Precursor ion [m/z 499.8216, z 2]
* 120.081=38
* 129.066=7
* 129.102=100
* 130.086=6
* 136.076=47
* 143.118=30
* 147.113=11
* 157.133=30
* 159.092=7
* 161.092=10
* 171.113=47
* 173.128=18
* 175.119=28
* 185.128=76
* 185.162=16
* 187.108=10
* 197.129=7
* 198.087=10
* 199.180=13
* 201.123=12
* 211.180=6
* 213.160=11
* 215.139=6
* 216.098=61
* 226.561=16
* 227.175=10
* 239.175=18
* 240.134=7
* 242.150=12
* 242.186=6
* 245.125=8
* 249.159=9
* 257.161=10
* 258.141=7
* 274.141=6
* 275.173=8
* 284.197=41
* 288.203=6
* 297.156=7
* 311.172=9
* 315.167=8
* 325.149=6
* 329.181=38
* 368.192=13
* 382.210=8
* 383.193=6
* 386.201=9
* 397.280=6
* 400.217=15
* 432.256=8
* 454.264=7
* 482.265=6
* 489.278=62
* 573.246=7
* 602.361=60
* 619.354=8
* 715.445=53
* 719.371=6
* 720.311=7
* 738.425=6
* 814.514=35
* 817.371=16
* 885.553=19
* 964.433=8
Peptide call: IAVLLGGISR
ID confidence: 0.99
Mods: none
Elemental formula: C45H83N13O12
Monoisotopic mass: 997.6284 Da
Precursor mass error: +0.2 ppm
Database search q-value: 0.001
Protein match: D-alanine--D-alanine ligase (ddl, H9UEC0)
Residues: 3-12
Annotated peaks:
* 120.081=38 [none]
* 129.066=7 [none]
* 129.102=100 [none]
* 130.086=6 [none]
* 136.076=47 [none]
* 143.118=30 [none]
* 147.113=11 [none]
* 157.133=30 [a2]
* 159.092=7 [none]
* 161.092=10 [none]
* 171.113=47 [none]
* 173.128=18 [none]
* 175.119=28 [y1]
* 185.128=76 [b2]
* 185.162=16 [none]
* 187.108=10 [none]
* 197.129=7 [none]
* 198.087=10 [none]
* 199.180=13 [none]
* 201.123=12 [none]
* 211.180=6 [none]
* 213.160=11 [none]
* 215.139=6 [none]
* 216.098=61 [none]
* 226.561=16 [none]
* 227.175=10 [none]
* 239.175=18 [none]
* 240.134=7 [none]
* 242.150=12 [none]
* 242.186=6 [none]
* 245.125=8 [y2-NH3]
* 249.159=9 [none]
* 257.161=10 [none]
* 258.141=7 [none]
* 274.141=6 [none]
* 275.173=8 [none]
* 284.197=41 [b3]
* 288.203=6 [none]
* 297.156=7 [none]
* 311.172=9 [none]
* 315.167=8 [int(GGIS)]
* 325.149=6 [none]
* 329.181=38 [none]
* 368.192=13 [none]
* 382.210=8 [none]
* 383.193=6 [none]
* 386.201=9 [none]
* 397.280=6 [b4]
* 400.217=15 [none]
* 432.256=8 [y4]
* 454.264=7 [none]
* 482.265=6 [none]
* 489.278=62 [y5]
* 573.246=7 [none]
* 602.361=60 [y6]
* 619.354=8 [none]
* 715.445=53 [y7]
* 719.371=6 [none]
* 720.311=7 [none]
* 738.425=6 [none]
* 814.514=35 [y8]
* 817.371=16 [none]
* 885.553=19 [y9]
* 964.433=8 [none]

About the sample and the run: The sample is from Fervidobacterium pennivorans DSM 9078. The sample: strain: DSM 9078; genome: CP003260. Digestion enzyme: trypsin. The instrument was Orbitrap Exploris 480.